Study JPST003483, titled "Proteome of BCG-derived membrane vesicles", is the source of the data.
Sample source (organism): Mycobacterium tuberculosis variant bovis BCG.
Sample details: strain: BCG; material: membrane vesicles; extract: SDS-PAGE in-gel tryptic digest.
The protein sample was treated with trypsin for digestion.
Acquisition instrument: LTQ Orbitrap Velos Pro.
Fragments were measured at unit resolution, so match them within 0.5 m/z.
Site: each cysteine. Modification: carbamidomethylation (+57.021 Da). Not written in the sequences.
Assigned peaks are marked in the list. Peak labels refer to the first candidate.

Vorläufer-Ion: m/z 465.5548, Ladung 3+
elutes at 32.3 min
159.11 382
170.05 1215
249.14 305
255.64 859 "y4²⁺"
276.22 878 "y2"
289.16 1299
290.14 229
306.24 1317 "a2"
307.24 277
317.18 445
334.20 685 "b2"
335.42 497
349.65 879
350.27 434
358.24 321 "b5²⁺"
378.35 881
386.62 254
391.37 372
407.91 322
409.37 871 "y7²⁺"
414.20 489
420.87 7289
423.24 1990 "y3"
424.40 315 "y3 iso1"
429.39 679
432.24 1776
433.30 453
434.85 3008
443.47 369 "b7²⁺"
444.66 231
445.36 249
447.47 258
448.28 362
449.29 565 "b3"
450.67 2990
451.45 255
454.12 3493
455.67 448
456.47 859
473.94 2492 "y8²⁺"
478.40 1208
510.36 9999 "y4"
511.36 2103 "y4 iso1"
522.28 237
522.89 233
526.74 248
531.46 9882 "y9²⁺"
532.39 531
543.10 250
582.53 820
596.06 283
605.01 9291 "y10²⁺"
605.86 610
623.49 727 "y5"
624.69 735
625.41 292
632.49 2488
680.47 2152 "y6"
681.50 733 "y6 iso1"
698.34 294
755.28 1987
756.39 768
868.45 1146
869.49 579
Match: WFDEHGISFTR (very strong, 99%)
Modifications: none | Elemental formula: C65H87N17O18 | Precursor mass error: +0.8 ppm | Share of listed intensity explained: 51% | Bond coverage: 9 of 10 | Measured neutral mass: 1393.643 Da | Stretches of unproven order: T10-R11